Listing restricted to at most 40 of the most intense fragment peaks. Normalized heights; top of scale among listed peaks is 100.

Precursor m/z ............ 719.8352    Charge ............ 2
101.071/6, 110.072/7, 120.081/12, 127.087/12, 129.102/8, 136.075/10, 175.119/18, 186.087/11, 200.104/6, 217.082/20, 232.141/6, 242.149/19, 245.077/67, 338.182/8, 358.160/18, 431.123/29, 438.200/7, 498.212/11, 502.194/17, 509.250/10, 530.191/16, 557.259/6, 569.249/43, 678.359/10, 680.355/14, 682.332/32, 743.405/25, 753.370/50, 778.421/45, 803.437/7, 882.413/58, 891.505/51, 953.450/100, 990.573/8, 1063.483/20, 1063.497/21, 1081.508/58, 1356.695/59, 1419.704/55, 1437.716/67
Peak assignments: 175.119 (y1); 338.182 (y2); 498.212 (y3); 569.249 (y4); 682.332 (y5); 753.370 (y6); 882.413 (y7); 953.450 (y8); 1081.508 (y9); 245.077 (b2); 358.160 (b3); 557.259 (b5); 1063.497 (y9-H2O); 217.082 (a2); 200.104 (int. QA); 242.149 (int. IQ); 101.071 (immonium Q); 136.075 (immonium Y)
Proposed peptides:
  DEIQAEAIAC(cam)YR (99%)
Mods: carbamidomethylation on C10
Elemental formula: C60H95N17O22S
Taxon: Pseudomonas aeruginosa
Order not shown by the fragments: D1-E2

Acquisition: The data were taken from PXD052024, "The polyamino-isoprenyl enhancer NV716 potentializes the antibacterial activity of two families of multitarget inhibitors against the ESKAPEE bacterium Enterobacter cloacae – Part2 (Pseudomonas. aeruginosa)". Derived from Pseudomonas aeruginosa BWHPSA046. Sample conditions: strain: PAO1; material: total cell lysate; extract: streptavidin enrichment of desthiobiotin-clicked proteins. Digest: trypsin. The mass spectrometer was Q Exactive Plus. Fragment m/z values are singly charged equivalents where a charge could be assigned, and as recorded otherwise.